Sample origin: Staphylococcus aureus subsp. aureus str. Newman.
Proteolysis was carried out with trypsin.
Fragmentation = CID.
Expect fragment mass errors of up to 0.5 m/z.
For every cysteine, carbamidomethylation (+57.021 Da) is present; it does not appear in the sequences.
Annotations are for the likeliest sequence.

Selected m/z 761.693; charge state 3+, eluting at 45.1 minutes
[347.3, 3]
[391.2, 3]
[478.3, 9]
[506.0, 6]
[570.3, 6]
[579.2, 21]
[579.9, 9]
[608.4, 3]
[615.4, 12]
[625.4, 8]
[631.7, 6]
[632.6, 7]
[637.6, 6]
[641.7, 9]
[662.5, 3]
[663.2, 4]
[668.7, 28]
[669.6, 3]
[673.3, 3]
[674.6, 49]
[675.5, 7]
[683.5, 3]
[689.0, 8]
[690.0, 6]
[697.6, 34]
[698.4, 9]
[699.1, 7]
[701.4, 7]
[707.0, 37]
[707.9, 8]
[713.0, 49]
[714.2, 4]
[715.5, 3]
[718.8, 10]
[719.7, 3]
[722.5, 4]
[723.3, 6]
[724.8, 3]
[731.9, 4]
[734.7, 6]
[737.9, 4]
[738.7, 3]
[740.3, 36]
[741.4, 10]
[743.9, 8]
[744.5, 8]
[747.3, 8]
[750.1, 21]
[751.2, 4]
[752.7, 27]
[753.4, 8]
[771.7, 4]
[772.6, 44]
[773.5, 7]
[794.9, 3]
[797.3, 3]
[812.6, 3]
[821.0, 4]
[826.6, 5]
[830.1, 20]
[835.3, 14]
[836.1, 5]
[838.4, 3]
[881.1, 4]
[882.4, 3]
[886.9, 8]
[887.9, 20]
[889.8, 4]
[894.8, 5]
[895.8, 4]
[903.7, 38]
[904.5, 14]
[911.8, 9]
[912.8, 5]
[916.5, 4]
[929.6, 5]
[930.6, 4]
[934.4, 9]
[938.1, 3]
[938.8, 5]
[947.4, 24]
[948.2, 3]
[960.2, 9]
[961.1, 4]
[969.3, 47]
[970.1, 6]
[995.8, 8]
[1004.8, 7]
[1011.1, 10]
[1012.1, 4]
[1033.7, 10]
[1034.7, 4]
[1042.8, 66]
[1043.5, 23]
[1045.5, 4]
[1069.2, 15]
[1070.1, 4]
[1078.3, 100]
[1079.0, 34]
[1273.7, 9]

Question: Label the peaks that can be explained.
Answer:
ion	m/z
y18++	1078.3
y17++	1042.8
b17+++	674.6
b18+++	713.0
y16++	969.3
y13++	772.6
b15++	903.7
b6	740.3
b16++	947.4
y15++	887.9
y14++	830.1
b14++	835.3
y5	615.4
y17-H2O++	1033.7
b17++	1011.1
b6 isotope	741.4
y11	1273.7
y10-H2O++	579.9
y8	934.4
y4	478.3
b5	625.4
y7-H2O	753.4
b6-NH3	723.3
y3	391.2
y12++	715.5
b3	347.3

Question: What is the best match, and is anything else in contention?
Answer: KAFYDDNRPIEYGVHSKDE
Confidence in the match: 0.99

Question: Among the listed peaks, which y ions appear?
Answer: y3, y4, y5, y8, y11, y12, y13, y14, y15, y16, y17 and y18.

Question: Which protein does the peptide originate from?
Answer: Uncharacterized protein (NWMN_1398, A0A0H3KCU1), residues 291 to 309.

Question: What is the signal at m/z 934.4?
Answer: The ion at m/z 934.4 is y8, corresponding to the last 8 residues (YGVHSKDE), charge 1+.

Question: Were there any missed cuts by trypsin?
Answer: 2 (after K1 and K17).